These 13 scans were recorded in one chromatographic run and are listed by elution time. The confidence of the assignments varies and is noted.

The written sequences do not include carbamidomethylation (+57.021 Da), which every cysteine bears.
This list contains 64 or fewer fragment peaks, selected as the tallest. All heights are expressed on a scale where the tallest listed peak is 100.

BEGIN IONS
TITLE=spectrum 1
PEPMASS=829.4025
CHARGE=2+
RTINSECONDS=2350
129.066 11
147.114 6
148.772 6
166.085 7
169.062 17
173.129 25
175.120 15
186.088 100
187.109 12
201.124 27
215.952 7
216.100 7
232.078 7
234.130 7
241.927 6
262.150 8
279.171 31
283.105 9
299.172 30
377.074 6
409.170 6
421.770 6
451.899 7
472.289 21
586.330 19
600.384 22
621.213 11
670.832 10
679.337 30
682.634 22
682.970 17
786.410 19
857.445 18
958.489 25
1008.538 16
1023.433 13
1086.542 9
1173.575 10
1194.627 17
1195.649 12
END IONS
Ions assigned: {"y1 +R": 175.120, "y2 +S": 262.150, "y4 +PL": 472.289, "y5 +N": 586.330, "y7 +AE": 786.410, "y8 +A": 857.445, "y9 +T": 958.489, "y10 +Q": 1086.542, "y11 +S": 1173.575, "y13^2+ +PS": 679.337, "b2 +GQ": 186.088, "y13-17^2+": 670.832, "b2-17": 169.062, "b3-17": 283.105, "int. LS-28": 173.129, "int. LS": 201.124, "int. SQ": 216.100}
Putative IDs:
1) GQNPSSQTAAENPLSR via the M+1 peak - 99%
Formula: C66H109N23O27
Theoretical neutral mass: 1655.7863 Da
Protein's organism: Marchantia polymorpha
Precursor neutral mass: 1656.790 Da (M+1 peak)

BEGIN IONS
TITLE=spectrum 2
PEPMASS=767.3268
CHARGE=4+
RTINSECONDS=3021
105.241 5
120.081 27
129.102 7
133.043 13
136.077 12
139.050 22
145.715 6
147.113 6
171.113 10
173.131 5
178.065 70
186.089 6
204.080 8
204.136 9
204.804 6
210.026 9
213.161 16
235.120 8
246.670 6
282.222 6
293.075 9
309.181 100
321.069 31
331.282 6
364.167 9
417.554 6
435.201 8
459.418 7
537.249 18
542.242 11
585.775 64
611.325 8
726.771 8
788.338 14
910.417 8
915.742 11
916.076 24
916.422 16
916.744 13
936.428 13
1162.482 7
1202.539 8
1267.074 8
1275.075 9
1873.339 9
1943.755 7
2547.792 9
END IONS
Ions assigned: {"y1 +K": 147.113, "y2 +G": 204.136, "y3 +C": 364.167, "y4 +A": 435.201, "y8": 936.428, "y9^2+ +H": 537.249, "y10^2+ +P": 585.775, "y25^3+": 915.742, "b2 +CC": 321.069, "y1-18": 129.102, "a1": 133.043, "a2": 293.075, "y25^3+ isotope": 916.076}
Putative IDs:
1) CCPTTNGSSLQDTSDRDPHDCILACGK via the M+1 peak - 80%
2) CCPTTN(deam)GSSLQDTSDRDPHDCILACGK - 5%
The 1 Da shift has two readings: isotope or deamidation.
Protein's organism: Marchantia polymorpha
Precursor neutral mass: 3065.278 Da (M+1 peak)

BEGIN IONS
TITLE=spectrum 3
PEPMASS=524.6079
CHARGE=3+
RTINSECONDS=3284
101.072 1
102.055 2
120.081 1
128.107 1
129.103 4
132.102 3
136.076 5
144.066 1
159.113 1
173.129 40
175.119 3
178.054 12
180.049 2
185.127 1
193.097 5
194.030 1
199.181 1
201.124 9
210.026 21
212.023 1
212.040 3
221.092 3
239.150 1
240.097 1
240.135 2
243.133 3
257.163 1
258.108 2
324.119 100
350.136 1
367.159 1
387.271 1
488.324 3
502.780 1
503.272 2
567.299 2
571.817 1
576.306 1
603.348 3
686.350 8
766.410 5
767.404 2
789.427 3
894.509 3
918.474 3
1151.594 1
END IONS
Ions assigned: {"y1 +R": 175.119, "y3 +IV": 387.271, "y4 +T": 488.324, "y5 +D": 603.348, "y6 +Y": 766.410, "y7 +K": 894.509, "y9^2+ +EQ": 576.306, "y11^2+ +GY": 686.350, "b2 +SL": 201.124, "y2-17": 257.163, "y8-18^2+": 502.780, "y8-17^2+": 503.272, "y9-18^2+": 567.299, "b3-18": 240.135, "a2": 173.129, "int. GYE": 350.136, "Imm-Q": 101.072, "Imm-E": 102.055, "Imm-Y": 136.076}
Putative IDs:
1) SLGYEQKYDTIVR - 99%
Formula: C70H110N18O23
Theoretical neutral mass: 1570.7991 Da
Protein's organism: Marchantia polymorpha
Precursor neutral mass: 1570.802 Da
Termini: one end was not made by the enzyme

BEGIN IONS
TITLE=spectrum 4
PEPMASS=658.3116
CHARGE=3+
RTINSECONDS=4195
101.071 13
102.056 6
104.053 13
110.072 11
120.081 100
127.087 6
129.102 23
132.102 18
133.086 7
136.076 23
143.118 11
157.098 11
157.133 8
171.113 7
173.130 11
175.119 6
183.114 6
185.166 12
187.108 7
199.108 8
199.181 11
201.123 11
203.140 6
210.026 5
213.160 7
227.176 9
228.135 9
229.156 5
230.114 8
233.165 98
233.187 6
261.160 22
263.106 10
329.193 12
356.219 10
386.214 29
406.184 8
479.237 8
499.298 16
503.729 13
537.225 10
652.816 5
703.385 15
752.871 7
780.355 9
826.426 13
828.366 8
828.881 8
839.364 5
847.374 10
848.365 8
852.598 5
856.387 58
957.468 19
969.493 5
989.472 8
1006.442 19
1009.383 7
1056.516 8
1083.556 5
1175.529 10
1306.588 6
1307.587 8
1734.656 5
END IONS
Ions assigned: {"y1 +R": 175.119, "y3 +PG": 329.193, "y4 +G": 386.214, "y5 +L": 499.298, "y7 +GF": 703.385, "y10 +NGD": 989.472, "y12 +GE": 1175.529, "y13 +M": 1306.588, "y18^2+": 856.387, "b2 +FI": 261.160, "y18-18^2+": 847.374, "a2": 233.165, "int. IG-28": 143.118, "int. IG": 171.113, "int. PGGHMG": 537.225, "Imm-E": 102.056, "Imm-M": 104.053, "Imm-H": 110.072, "Imm-F": 120.081, "y13 isotope": 1307.587}
Putative IDs:
1) FIGPGGHMGENGDGFLGPGR via the M+1 peak - 90%
Formula: C86H126N26O26S
Theoretical neutral mass: 1970.9057 Da
Precursor neutral mass: 1971.913 Da (M+1 peak)

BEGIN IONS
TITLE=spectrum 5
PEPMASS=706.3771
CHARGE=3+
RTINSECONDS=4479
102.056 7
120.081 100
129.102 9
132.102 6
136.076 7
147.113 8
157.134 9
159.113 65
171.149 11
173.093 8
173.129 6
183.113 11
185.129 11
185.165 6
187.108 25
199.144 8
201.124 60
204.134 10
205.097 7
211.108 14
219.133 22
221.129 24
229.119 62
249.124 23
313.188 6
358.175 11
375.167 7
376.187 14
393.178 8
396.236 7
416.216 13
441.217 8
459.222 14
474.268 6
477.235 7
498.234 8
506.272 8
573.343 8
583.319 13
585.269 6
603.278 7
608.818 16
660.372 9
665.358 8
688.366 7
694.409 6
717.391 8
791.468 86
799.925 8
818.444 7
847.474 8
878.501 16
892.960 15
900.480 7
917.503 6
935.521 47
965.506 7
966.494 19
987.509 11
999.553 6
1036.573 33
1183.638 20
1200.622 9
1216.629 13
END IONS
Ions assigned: {"y1 +K": 147.113, "y10": 1216.629, "y10^2+": 608.818, "y11^2+ +L": 665.358, "y15^2+": 892.960, "y16^2+ +M(ox)": 966.494, "b2 +IA": 185.129, "b8": 900.480, "y1-18": 129.102, "y8-17": 987.509, "a2": 157.134, "Imm-E": 102.056}
Putative IDs:
1) IAM(ox)EQVVLPDEQKDMLLK via the M+1 peak - 40%
2) other - 60%
Precursor neutral mass: 2116.109 Da (M+1 peak)

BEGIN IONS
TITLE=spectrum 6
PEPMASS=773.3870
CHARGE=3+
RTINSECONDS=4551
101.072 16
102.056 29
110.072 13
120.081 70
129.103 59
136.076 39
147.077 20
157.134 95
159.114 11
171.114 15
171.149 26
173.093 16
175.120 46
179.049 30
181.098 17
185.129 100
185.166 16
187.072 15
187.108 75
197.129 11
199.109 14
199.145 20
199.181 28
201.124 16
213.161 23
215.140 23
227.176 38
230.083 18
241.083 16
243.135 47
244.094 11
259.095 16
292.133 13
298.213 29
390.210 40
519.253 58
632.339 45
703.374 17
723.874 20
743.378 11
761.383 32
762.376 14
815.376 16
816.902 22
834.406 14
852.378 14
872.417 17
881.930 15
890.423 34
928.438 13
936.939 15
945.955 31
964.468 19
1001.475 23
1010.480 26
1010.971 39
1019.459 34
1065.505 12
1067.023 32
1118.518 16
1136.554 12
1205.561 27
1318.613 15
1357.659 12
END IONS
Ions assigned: {"y1 +R": 175.120, "y3 +SQ": 390.210, "y4 +E": 519.253, "y5 +I": 632.339, "y6 +E": 761.383, "y7 +E": 890.423, "y8 +E": 1019.459, "y9 +V": 1118.518, "y10 +S": 1205.561, "y12^2+ +KL": 723.874, "y14^2+ +GE": 816.902, "y16^2+ +EE": 945.955, "y17^2+ +E": 1010.480, "y18^2+ +L": 1067.023, "b2 +AL": 185.129, "b3 +L": 298.213, "b17^2+": 964.468, "y6-18": 743.378, "y7-18": 872.417, "y16-18^2+": 936.939, "y17-18^2+": 1001.475, "b15-18^2+": 834.406, "a2": 157.134, "int. SV-28": 159.114, "int. EG": 187.072, "int. SV": 187.108, "int. LL-28": 199.181, "int. LS": 201.124, "int. LE-28": 215.140, "int. LL": 227.176, "int. EE-18": 241.083, "int. LE": 243.135, "int. EE": 259.095, "Imm-Q": 101.072, "Imm-E": 102.056}
Putative IDs:
1) ALLEEEGEKLSVEEEIESQR via the M+1 peak - 99%
Formula: C97H161N25O40
Theoretical neutral mass: 2316.1333 Da
Precursor neutral mass: 2317.139 Da (M+1 peak)

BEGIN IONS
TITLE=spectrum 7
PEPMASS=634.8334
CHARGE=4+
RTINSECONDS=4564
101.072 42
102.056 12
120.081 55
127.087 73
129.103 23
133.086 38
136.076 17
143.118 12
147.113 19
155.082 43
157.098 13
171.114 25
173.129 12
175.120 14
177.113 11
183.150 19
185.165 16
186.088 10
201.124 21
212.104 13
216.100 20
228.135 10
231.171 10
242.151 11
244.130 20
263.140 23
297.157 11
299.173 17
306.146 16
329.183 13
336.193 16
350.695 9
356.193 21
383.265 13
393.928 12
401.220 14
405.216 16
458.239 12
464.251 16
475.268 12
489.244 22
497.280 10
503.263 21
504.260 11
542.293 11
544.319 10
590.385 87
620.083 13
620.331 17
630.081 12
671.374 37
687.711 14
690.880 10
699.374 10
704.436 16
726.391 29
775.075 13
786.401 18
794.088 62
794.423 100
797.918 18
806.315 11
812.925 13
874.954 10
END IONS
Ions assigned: {"y1 +R": 175.120, "y4 +GQE": 489.244, "y6 +PL": 699.374, "y7 +S": 786.401, "y12^2+": 690.880, "y19^3+": 687.711, "y21^3+ +FD": 775.075, "y22^3+ +G": 794.088, "b2 +GP": 155.082, "b3 +G": 212.104, "b17^2+": 874.954, "a2": 127.087, "p-17^4+": 630.081, "int. LAG": 242.151, "int. LGQ": 299.173, "Imm-Q": 101.072, "Imm-E": 102.056, "Imm-F": 120.081, "y22^3+ isotope": 794.423}
Putative IDs:
1) GPGFDRPLAGADRPLLDSPLGQER via the M+2 peak - 50%
2) other - 50%
Precursor neutral mass: 2535.304 Da (M+2 peak)

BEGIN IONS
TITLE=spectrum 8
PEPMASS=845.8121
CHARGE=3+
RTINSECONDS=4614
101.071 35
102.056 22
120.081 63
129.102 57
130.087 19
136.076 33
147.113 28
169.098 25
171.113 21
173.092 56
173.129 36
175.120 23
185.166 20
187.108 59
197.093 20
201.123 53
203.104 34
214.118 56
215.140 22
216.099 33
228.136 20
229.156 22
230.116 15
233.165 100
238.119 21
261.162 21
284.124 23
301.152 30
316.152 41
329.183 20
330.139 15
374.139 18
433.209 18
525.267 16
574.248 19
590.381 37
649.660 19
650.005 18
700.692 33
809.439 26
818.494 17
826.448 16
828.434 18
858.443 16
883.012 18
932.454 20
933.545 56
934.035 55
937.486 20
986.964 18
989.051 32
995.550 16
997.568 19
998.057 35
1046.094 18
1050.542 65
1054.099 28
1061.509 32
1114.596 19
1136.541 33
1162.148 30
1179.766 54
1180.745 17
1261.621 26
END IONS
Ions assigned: {"y1 +K": 147.113, "y10": 1179.766, "y10^2+": 590.381, "y14^2+": 818.494, "y15^2+ +E": 883.012, "y16^2+ +T": 933.545, "y17^2+ +Q": 997.568, "y18^2+ +L": 1054.099, "b2 +VN": 214.118, "b3 +S": 301.152, "y1-18": 129.102, "y1-17": 130.087, "y17-17^2+": 989.051, "b2-17": 197.093, "b3-17": 284.124, "b5-17": 525.267, "int. SQL": 329.183, "int. NSQ": 330.139, "Imm-Q": 101.071, "Imm-E": 102.056}
Putative IDs:
1) VNSQLQTEDIDIPLTQIRPVKK - 90%
Formula: C111H191N31O36
Theoretical neutral mass: 2534.4068 Da
Protein's organism: Marchantia polymorpha
Precursor neutral mass: 2534.414 Da
Termini: one end was not made by the enzyme

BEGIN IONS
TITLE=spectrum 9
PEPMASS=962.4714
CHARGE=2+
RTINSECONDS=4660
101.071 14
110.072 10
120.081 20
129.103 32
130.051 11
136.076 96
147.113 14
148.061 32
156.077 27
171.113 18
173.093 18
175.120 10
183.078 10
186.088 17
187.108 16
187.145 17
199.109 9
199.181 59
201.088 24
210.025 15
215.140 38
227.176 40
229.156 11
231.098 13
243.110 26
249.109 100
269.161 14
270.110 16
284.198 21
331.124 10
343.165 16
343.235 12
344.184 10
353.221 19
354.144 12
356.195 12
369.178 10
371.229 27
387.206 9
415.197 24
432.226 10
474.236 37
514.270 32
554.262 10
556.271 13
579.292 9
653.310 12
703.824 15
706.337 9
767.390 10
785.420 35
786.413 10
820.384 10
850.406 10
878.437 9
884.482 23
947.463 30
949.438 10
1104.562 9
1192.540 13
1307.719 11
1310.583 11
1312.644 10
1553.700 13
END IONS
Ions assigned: {"y1 +E": 148.061, "y2 +T": 249.109, "y15": 1553.700, "b2 +LI": 227.176, "b3 +G": 284.198, "b4 +S": 371.229, "b8": 785.420, "b9 +V": 884.482, "y1-18": 130.051, "y2-18": 231.098, "y3-18": 344.184, "b4-18": 353.221, "a2": 199.181, "a4": 343.235, "int. IG": 171.113, "int. GQ": 186.088, "int. LT-28": 187.145, "int. LT": 215.140, "int. GGQ": 243.110, "int. SEGG": 331.124, "int. GGQL": 356.195, "int. PPGY": 415.197, "int. PGYVG": 474.236, "int. PPGYV": 514.270, "Imm-Q": 101.071, "Imm-Y": 136.076}
Putative IDs:
1) LIGSPPGYVGYSEGGQLTE - 90%
Formula: C86H130N20O30
Theoretical neutral mass: 1922.9262 Da
Precursor neutral mass: 1922.928 Da
Termini: one end was not made by the enzyme

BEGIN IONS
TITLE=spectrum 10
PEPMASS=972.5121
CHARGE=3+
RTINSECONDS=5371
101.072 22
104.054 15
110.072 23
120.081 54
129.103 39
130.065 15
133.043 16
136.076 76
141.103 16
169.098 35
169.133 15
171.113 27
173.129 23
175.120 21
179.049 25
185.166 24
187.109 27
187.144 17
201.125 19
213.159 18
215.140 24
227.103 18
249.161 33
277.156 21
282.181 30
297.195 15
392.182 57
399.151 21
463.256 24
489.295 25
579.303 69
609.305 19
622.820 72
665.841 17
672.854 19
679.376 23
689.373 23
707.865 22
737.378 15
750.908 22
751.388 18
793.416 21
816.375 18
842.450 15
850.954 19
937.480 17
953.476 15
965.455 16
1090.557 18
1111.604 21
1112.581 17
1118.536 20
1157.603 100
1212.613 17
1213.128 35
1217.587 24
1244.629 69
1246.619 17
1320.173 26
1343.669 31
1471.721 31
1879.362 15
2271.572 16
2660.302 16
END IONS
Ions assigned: {"y3 +WRK": 489.295, "y5 +AE": 689.373, "y9": 1157.603, "y9^2+": 579.303, "y10 +S": 1244.629, "y10^2+": 622.820, "y12^2+ +AV": 707.865, "y20^2+": 1111.604, "b2 +LY": 277.156, "b3 +D": 392.182, "b10": 1118.536, "b11 +V": 1217.587, "b11^2+": 609.305, "b12^2+ +L": 665.841, "b14^2+ +LG": 750.908, "y1-18": 129.103, "a2": 249.161, "int. PA-28": 141.103, "int. PA": 169.098, "int. LG": 171.113, "int. VL-28": 185.166, "int. VS": 187.109, "int. VL": 213.159, "int. PE": 227.103, "int. PAK": 297.195, "Imm-Y": 136.076}
Putative IDs:
1) LYDVSDPAKEVLLGAVSPEEIAEWRK via the M+1 peak - 90%
Formula: C132H208N32O42
Theoretical neutral mass: 2913.5124 Da
Precursor neutral mass: 2914.514 Da (M+1 peak)

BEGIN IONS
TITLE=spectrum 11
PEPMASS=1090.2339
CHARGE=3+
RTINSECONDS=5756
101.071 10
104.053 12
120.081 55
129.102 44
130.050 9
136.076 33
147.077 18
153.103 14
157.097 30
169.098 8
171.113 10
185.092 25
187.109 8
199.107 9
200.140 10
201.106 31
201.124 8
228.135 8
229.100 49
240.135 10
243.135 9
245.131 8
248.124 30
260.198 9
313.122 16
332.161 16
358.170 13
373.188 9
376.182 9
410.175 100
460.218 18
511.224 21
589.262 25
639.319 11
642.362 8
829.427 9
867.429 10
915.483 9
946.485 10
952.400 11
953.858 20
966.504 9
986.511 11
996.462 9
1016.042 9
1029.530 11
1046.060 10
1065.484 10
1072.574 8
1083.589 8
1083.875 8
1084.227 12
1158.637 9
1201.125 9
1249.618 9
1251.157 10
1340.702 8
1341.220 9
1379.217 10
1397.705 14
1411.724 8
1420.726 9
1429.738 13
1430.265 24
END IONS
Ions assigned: {"y2 +MY": 313.122, "y3 +P": 410.175, "y4 +T": 511.224, "y5 +K": 639.319, "y7 +VE": 867.429, "y8 +E": 996.462, "y16^2+": 946.485, "y18^2+ +AK": 1046.060, "y23^2+": 1340.702, "b2 +SP": 185.092, "b3 +F": 332.161, "b4 +Q": 460.218, "b5 +E": 589.262, "b8 +FTD": 952.400, "b9 +L": 1065.484, "b11 +LA": 1249.618, "b17^2+": 966.504, "b18^2+ +V": 1016.042, "b19^2+ +L": 1072.574, "b22^2+ +EEV": 1251.157, "b25^2+ +EKT": 1430.265, "y12-18": 1420.726, "a2": 157.097, "p-18^3+": 1084.227, "int. TP-28": 171.113, "int. TP": 199.107, "int. AK": 200.140, "int. PM-28": 201.106, "int. TV": 201.124, "int. PM": 229.100, "int. LE": 243.135, "int. PF": 245.131, "int. PFQ": 373.188, "Imm-Q": 101.071, "Imm-M": 104.053, "Imm-F": 120.081, "Imm-Y": 136.076}
Putative IDs:
1) SPFQEFTDLLAKPN(deam)KITVLEEVEKTPMY - 90%
Formula: C150H234N32O47S
Theoretical neutral mass: 3267.6625 Da
Precursor neutral mass: 3267.680 Da

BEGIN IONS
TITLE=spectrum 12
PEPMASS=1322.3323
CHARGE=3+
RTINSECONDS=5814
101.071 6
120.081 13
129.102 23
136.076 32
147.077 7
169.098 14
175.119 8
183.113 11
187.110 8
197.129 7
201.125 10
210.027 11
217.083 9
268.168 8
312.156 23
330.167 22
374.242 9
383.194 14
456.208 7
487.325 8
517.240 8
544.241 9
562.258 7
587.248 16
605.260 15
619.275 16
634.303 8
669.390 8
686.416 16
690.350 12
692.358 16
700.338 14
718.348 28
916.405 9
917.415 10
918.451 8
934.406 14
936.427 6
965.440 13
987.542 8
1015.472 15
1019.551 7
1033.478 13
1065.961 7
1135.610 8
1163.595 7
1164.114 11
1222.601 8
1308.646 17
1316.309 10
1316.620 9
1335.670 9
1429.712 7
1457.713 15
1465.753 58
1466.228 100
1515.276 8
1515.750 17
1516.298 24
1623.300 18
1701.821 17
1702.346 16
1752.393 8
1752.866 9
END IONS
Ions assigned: {"y3 +QVK": 374.242, "y4 +L": 487.325, "y6 +QA": 686.416, "y9 +SVD": 987.542, "y12 +SNF": 1335.670, "y27^2+": 1465.753, "y28^2+ +V": 1515.276, "y30^2+ +SE": 1623.300, "b2 +LS": 201.125, "b3 +E": 330.167, "b5 +MT": 562.258, "b6 +G": 619.275, "b7 +V": 718.348, "b9 +SE": 934.406, "b10 +V": 1033.478, "y1-18": 129.102, "y6-17": 669.390, "b2-18": 183.113, "b3-18": 312.156, "b5-18": 544.241, "b7-18": 700.338, "b9-18": 916.405, "b10-18": 1015.472, "a7": 690.350, "int. VPA": 268.168, "int. PAFSSD": 605.260, "Imm-Q": 101.071, "Imm-F": 120.081, "b9-18 isotope": 917.415}
Putative IDs:
1) LSEMTGVSEVPAFSSDAHADLEKIISNFSVDQALQVK via the M+2 peak - 90%
Formula: C173H276N44O60S
Theoretical neutral mass: 3961.9619 Da
Protein's organism: Marchantia polymorpha
Precursor neutral mass: 3963.975 Da (M+2 peak)

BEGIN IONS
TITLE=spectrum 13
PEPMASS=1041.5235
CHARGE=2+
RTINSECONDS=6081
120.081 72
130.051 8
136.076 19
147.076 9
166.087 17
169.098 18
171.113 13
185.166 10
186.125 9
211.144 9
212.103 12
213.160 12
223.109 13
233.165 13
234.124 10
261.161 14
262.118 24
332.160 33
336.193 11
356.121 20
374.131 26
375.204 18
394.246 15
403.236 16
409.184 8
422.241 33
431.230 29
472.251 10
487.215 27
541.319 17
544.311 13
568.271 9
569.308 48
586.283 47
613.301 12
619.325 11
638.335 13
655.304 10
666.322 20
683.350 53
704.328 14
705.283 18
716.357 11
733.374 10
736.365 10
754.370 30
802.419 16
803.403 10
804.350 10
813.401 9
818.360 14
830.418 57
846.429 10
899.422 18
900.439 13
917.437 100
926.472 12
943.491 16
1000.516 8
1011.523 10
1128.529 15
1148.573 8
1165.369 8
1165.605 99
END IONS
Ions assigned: {"y1 +F": 166.087, "y2 +G": 223.109, "y3 +L": 336.193, "y9": 1011.523, "y11 +PG": 1165.605, "b2 +VL": 213.160, "b7": 586.283, "b9 +PA": 754.370, "b10 +Y": 917.437, "b13 +PGG": 1128.529, "y11-17": 1148.573, "b7-18": 568.271, "b9-18": 736.365, "b10-18": 899.422, "a2": 185.166, "int. PGG": 212.103, "int. PAY": 332.160, "int. LFN": 375.204, "int. FNF": 409.184, "int. PGGPL": 422.241, "int. PGGPLF": 569.308, "int. PLFNF": 619.325, "Imm-F": 120.081, "Imm-Y": 136.076}
Putative IDs:
1) VLGGSGDPAYPGGPLFNFLGF - 90%
Formula: C100H140N22O27
Theoretical neutral mass: 2081.0258 Da
Protein's organism: Marchantia polymorpha
Precursor neutral mass: 2081.032 Da
Termini: one end was not made by the enzyme

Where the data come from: Organism: Marchantia polymorpha. The study sets up miniTurbo-based proximity biotin labelling in the liverwort Marchantia polymorpha, using the plasma membrane SNARE proteins MpSYP12A and MpSYP13B as baits. Streptavidin pulldowns are compared with a Myc co-immunoprecipitation approach to identify candidate interactors of each SNARE. The enzyme used for digestion was trypsin. The measurements used Q Exactive as the mass spectrometer and HCD for fragmentation.